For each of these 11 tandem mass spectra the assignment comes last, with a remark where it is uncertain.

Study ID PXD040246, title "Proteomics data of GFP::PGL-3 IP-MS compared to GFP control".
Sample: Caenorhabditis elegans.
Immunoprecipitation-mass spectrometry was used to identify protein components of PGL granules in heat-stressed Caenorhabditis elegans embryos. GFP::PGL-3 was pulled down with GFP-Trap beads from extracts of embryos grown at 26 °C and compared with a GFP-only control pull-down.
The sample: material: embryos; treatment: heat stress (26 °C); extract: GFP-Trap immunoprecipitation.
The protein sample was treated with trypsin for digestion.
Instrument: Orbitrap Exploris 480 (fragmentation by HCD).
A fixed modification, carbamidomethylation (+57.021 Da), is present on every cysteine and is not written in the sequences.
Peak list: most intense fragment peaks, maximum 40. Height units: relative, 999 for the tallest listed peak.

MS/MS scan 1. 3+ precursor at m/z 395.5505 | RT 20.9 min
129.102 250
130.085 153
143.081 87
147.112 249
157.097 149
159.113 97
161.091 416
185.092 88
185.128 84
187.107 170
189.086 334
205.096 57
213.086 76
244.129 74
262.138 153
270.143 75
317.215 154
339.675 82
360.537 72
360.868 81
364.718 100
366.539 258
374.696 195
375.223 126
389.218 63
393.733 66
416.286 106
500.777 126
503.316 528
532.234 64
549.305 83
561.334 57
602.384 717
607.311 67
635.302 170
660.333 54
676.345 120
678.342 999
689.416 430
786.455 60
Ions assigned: 147.112 = y1 +K, 786.455 = y6, 393.733 = y6++, 500.777 = y8++ +DV, 549.305 = y9++ +P, 366.539 = y9+++, 185.092 = b2 +SP, 129.102 = y1-H2O, 130.085 = y1-NH3, 157.097 = a2
Proposed sequence: SPDVLNHFKK
Confidence: probable, 90%
Lower-ranked matches: none found
Share of listed intensity explained: 20%
Source protein: AP-1 complex subunit gamma (apg-1, Q8WQB3)
Order not shown by the fragments: D3-V4, L5-K9

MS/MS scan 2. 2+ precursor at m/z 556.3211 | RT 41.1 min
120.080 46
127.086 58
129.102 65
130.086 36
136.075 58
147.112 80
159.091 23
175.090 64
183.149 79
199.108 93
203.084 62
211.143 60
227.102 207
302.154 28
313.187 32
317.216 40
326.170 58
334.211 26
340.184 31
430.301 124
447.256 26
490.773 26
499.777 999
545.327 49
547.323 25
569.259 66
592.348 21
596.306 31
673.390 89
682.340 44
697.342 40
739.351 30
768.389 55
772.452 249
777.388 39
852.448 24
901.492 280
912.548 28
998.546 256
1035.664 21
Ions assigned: 147.112 = y1 +K, 317.216 = y3 +GL, 430.301 = y4 +L, 545.327 = y5 +D, 673.390 = y6 +Q, 772.452 = y7 +V, 901.492 = y8 +E, 998.546 = y9 +P, 499.777 = y9++, 211.143 = b2 +IP, 340.184 = b3 +E, 682.340 = b6 +VQD, 852.448 = b8 +LG, 129.102 = y1-H2O, 130.086 = y1-NH3, 490.773 = y9-H2O++, 183.149 = a2, 199.108 = internal-PE-CO, 227.102 = internal-PE, 326.170 = internal-PEV
Proposed sequence: IPEVQDLGLK
Confidence: confident, 99%
Lower-ranked matches: none found
Share of listed intensity explained: 79%
Source protein: Nuclear pore complex protein 15 (npp-15, P34343)
Order not shown by the fragments: none

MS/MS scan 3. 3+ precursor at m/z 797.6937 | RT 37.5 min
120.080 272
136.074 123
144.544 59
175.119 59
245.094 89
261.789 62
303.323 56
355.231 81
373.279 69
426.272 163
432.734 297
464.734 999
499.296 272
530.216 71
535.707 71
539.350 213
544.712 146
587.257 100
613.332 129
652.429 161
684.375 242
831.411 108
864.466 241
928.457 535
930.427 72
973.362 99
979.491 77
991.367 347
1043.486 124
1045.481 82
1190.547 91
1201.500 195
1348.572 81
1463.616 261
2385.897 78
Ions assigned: 175.119 = y1 +R, 499.296 = y4 +PNI, 613.332 = y5 +N, 684.375 = y6 +A, 831.411 = y7 +M[+15.9949], 928.457 = y8 +P, 464.734 = y8++, 1043.486 = y9 +D, 1190.547 = y10 +F, 991.367 = b10, 544.712 = b11++ +P, 1201.500 = b12 +L, 1348.572 = b13 +F, 1463.616 = b14 +D, 864.466 = y8-CH4SO, 432.734 = y8-CH4SO++, 979.491 = y9-CH4SO, 587.257 = y10-NH3++, 973.362 = b10-H2O, 535.707 = b11-H2O++, 245.094 = internal-PM[+15.9949], 120.080 = immonium F, 136.074 = immonium Y
Proposed sequence: AGYSGEHSSDPLFDPM[+15.9949]ANPNIR
Confidence: probable, 90%
Lower-ranked matches: none found
Share of listed intensity explained: 81%
Order not shown by the fragments: A1-D10, P19-I21

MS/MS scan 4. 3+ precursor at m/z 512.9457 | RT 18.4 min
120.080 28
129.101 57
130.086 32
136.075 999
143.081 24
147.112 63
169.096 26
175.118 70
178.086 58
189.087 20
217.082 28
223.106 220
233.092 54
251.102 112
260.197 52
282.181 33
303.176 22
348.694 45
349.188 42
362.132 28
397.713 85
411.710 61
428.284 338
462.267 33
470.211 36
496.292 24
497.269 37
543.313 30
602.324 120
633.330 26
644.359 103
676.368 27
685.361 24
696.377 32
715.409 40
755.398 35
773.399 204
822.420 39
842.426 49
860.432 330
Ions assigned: 175.118 = y1 +R, 303.176 = y2 +Q, 602.324 = y5 +GIE, 715.409 = y6 +I, 685.361 = b6, 822.420 = b7 +H, 411.710 = b7++
Proposed sequence: TALRNEHIGIEQR
Confidence: probable, 90%
Lower-ranked matches: none found
Share of listed intensity explained: 10%
Source protein: Dicer-related helicase (drh-1, G5EDI8)
Order not shown by the fragments: T1-E6, G9-E11

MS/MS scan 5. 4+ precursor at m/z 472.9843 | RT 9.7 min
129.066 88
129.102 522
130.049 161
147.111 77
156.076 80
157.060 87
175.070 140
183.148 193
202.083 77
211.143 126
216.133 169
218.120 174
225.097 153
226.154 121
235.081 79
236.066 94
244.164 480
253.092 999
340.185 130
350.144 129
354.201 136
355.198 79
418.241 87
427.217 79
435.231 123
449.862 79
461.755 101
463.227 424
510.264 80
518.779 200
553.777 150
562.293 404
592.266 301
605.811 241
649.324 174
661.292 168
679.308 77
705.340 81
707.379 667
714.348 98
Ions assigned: 147.111 = y1 +K, 244.164 = y2 +P, 707.379 = y6, 418.241 = y7++ +K, 461.755 = y8++ +S, 518.779 = y9++ +N, 562.293 = y10++ +S, 605.811 = y11++ +S, 649.324 = y12++ +S, 253.092 = b2 +DH, 350.144 = b3 +P, 463.227 = b4 +L, 592.266 = b5 +E, 129.102 = y1-H2O, 226.154 = y2-H2O, 355.198 = y3-NH3, 510.264 = y9-NH3++, 553.777 = y10-NH3++, 235.081 = b2-H2O, 661.292 = b6-H2O, 225.097 = a2, 435.231 = a4, 157.060 = internal-SS-H2O, 175.070 = internal-SS, 183.148 = internal-PL-CO, 202.083 = internal-SN, 211.143 = internal-PL, 216.133 = internal-SK, 340.185 = internal-PLE, 427.217 = internal-PLES
Proposed sequence: DHPLESSSNSKPTHQPK
Confidence: confident, 99%
Lower-ranked matches: none found
Share of listed intensity explained: 86%
Source protein: Ubiquitin-like modifier-activating enzyme 5 (uba-5, P91430)
Order not shown by the fragments: D1-H2, P12-Q15

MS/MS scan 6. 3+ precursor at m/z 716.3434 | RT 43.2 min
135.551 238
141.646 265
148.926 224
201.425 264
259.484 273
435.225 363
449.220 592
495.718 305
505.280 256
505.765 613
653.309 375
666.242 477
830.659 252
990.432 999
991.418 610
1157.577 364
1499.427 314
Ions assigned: 666.242 = y5, 990.432 = y8 +PNI, 495.718 = y8++, 653.309 = b5, 449.220 = b7++ +PF, 505.765 = b8++ +L, 1157.577 = b9 +F, 505.280 = internal-PFLF
Proposed sequence: KLCNHPFLFPNIEDSCR
Confidence: probable, 90%
Lower-ranked matches: none found
Share of listed intensity explained: 59%
Source protein: SWI/SNF chromatin remodeling complex core catalytic subunit swsn-4 (swsn-4, G5EF53)
Order not shown by the fragments: K1-H5, P6-F7, P10-I12, E13-R17

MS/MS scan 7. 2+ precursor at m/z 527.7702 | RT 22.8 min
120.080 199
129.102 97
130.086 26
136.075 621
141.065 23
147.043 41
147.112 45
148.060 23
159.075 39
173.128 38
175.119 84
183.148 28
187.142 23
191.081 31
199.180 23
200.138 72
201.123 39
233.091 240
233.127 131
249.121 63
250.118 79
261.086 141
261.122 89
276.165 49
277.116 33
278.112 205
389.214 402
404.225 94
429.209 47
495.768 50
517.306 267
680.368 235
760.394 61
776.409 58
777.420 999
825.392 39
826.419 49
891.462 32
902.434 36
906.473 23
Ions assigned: 175.119 = y1 +R, 276.165 = y2 +T, 404.225 = y3 +Q, 517.306 = y4 +L, 680.368 = y5 +Y, 777.420 = y6 +P, 389.214 = y6++, 891.462 = y7 +N, 278.112 = b2 +YN, 760.394 = y6-NH3, 261.086 = b2-NH3, 250.118 = a2, 233.127 = internal-PY-CO, 261.122 = internal-PY, 136.075 = immonium Y
Proposed sequence: YNPYLQTR
Confidence: confident, 99%
Lower-ranked matches: none found
Share of listed intensity explained: 72%
Source protein: Elongator complex protein 3 (elpc-3, Q23651)
Order not shown by the fragments: none

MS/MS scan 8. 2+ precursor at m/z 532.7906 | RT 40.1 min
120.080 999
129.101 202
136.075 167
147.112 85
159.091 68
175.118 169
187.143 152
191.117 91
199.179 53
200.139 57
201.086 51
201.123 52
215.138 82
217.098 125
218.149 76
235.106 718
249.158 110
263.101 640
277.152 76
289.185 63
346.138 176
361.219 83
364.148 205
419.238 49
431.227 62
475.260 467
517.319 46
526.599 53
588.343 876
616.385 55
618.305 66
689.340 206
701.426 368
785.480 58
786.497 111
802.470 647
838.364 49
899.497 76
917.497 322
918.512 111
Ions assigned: 175.118 = y1 +R, 361.219 = y3 +SV, 475.260 = y4 +N, 588.343 = y5 +L, 701.426 = y6 +L, 802.470 = y7 +T, 917.497 = y8 +D, 263.101 = b2 +FD, 364.148 = b3 +T, 899.497 = y8-H2O, 346.138 = b3-H2O, 235.106 = a2, 187.143 = internal-TL-CO, 215.138 = internal-TL, 120.080 = immonium F
Proposed sequence: FDTLLNSVR
Confidence: confident, 99%
Lower-ranked matches: none found
Share of listed intensity explained: 74%
Source protein: tRNA/rRNA methyltransferase SpoU type domain-containing protein (CELE_T14B4.1, Q22484)
Order not shown by the fragments: S7-V8

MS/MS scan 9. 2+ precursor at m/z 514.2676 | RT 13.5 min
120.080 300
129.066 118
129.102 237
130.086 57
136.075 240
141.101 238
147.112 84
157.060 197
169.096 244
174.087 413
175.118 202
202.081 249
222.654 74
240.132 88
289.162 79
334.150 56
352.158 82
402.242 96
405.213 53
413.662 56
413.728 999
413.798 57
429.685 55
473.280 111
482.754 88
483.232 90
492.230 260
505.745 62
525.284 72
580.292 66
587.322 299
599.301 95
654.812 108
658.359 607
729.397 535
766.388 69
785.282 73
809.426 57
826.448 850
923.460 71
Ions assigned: 175.118 = y1 +R, 289.162 = y2 +N, 402.242 = y3 +I, 473.280 = y4 +A, 587.322 = y5 +N, 658.359 = y6 +A, 729.397 = y7 +A, 826.448 = y8 +P, 413.728 = y8++, 202.081 = b2 +NS, 809.426 = y8-NH3, 405.213 = y8-NH3++, 352.158 = b4-H2O, 174.087 = a2, 141.101 = internal-PA-CO, 169.096 = internal-PA, 240.132 = internal-PAA
Proposed sequence: NSPAANAINR
Confidence: confident, 99%
Lower-ranked matches: none found
Share of listed intensity explained: 67%
Order not shown by the fragments: N1-S2

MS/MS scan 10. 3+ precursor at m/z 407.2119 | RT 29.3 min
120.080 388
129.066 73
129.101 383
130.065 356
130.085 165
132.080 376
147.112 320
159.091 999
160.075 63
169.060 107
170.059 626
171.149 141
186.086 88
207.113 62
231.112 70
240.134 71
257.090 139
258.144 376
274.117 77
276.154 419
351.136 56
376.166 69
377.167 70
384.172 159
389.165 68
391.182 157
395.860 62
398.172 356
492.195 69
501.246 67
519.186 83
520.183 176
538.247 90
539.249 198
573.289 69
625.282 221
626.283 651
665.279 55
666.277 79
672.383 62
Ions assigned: 147.112 = y1 +K, 672.383 = y5, 186.086 = b2 +GQ, 129.101 = y1-H2O, 130.085 = y1-NH3, 573.289 = y9-NH3++, 169.060 = b2-NH3, 120.080 = immonium F
Proposed sequence: GQFNTHQLFK
Confidence: probable, 90%
Lower-ranked matches: none found
Share of listed intensity explained: 20%
Source protein: glutamate synthase (NADH) (CELE_W07E11.1, K8F7V7)
Order not shown by the fragments: G1-Q2, F3-T5, H6-F9

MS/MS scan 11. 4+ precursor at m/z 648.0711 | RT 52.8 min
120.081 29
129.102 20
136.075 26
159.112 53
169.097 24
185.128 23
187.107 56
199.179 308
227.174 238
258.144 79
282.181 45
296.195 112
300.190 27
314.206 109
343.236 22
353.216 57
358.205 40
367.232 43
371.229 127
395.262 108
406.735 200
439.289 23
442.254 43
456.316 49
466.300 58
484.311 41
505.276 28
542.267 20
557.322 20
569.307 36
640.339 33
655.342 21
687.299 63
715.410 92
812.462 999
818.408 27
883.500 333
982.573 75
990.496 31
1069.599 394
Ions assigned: 542.267 = y4, 655.342 = y5 +I, 818.408 = y6 +Y, 990.496 = y8 +TA, 687.299 = b13++, 120.081 = immonium F, 136.075 = immonium Y
Proposed sequence: KSEEHFTGAEAADILTAYIETHR
Confidence: possible, 60%
Lower-ranked matches: something unlisted (possible, 40%)